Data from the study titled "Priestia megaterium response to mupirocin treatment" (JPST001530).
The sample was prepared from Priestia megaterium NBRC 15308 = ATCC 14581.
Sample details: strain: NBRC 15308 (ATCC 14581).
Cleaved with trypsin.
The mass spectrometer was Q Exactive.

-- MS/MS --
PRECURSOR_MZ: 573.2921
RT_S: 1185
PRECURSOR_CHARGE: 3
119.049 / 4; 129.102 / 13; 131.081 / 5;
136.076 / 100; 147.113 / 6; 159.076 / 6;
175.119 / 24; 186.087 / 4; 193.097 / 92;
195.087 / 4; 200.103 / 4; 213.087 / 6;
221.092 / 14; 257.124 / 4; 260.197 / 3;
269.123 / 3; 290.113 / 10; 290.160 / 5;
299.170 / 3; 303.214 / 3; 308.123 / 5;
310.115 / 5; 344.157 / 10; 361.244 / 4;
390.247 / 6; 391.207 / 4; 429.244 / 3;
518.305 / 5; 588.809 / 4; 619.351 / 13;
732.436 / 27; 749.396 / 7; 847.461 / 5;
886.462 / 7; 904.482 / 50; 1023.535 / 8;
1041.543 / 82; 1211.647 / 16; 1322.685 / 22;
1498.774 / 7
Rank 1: GYSAQGIHGDLTQSKR
Confidence in the match: 0.99
Mods: none
Chemical formula: C72H116N24O25
Intensity explained: 89%
From protein: DEAD-box ATP-dependent RNA helicase CshA (cshA, A0A0B6AW52)
Protein's organism: Priestia megaterium
Observed mass: 1716.854 Da
Order not fixed by the main ion series: G1-Y2, A4-Q5, G6-I7
Assignments: 175.12 [y1 +R], 303.21 [y2 +K], 390.25 [y3 +S], 518.31 [y4 +Q], 619.35 [y5 +T], 732.44 [y6 +L], 847.46 [y7 +D], 904.48 [y8 +G], 1041.54 [y9 +H], 1211.65 [y11 +GI], 749.40 [y14^2 +SAQ], 221.09 [b2 +GY], 308.12 [b3 +S], 1023.54 [y9-H2O], 1322.69 [y12-NH3], 290.11 [b3-H2O], 193.10 [a2], 131.08 [int. SA-CO], 159.08 [int. SA], 186.09 [int. QG], 195.09 [int. HG], 200.10 [int. AQ], 257.12 [int. AQG], 299.17 [int. QGI], 310.12 [int. HGD], 344.16 [int. SAQG], 136.08 [Y immonium]